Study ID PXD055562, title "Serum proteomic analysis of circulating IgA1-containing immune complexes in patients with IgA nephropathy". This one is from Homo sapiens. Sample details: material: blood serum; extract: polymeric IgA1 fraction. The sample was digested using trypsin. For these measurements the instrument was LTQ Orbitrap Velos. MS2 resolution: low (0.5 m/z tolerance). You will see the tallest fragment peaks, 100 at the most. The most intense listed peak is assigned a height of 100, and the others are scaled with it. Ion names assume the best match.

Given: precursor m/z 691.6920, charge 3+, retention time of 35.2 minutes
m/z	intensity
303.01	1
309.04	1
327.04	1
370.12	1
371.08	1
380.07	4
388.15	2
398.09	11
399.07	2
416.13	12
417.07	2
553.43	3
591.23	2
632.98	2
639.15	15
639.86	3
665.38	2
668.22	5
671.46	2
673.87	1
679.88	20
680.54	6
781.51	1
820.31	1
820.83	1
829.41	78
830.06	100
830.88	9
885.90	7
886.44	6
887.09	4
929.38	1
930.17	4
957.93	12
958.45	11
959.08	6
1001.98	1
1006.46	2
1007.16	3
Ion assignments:
mz,ion
416.13,y7^2 or b6^2
830.06,b6
830.88,b6 M+1
930.17,y8
Peptide call: HEEDYREALVTIKNDLK (weak, 45%)
Precursor neutral mass: 2072.054 Da